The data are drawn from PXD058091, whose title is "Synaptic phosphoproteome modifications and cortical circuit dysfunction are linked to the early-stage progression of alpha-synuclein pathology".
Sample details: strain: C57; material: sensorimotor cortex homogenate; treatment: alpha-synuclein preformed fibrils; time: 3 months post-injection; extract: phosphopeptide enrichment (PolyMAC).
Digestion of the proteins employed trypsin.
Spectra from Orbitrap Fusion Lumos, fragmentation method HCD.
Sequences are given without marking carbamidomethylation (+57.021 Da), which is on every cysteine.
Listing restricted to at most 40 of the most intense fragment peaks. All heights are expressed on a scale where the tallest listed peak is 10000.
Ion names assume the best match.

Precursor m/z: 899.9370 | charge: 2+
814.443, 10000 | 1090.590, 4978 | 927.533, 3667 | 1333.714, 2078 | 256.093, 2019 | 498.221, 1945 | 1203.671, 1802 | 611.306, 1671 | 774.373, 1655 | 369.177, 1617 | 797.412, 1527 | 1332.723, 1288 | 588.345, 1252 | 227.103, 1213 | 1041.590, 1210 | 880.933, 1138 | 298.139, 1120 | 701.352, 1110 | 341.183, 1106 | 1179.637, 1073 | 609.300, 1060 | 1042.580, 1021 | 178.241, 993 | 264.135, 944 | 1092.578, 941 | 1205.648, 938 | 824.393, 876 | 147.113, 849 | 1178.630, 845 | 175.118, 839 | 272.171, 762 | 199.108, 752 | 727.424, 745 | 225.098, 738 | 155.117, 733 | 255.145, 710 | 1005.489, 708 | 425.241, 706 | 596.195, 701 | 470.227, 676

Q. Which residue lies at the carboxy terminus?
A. L/I = leucine or isoleucine.

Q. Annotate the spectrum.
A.
199.108	int PE-CO
227.103	int PE
256.093	b3-H3PO4
298.139	int PEA
369.177	b4-H3PO4
498.221	b5-H3PO4
588.345	y5
596.195	b5
611.306	b6-H3PO4
774.373	b7-H3PO4
797.412	y7-NH3
814.443	y7
927.533	y8
1090.590	y9
1203.671	y10
1332.723	y11
1333.714	y11 iso1

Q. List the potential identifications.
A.
- ADS[+79.9663]IEIYIPEAQTRL	99%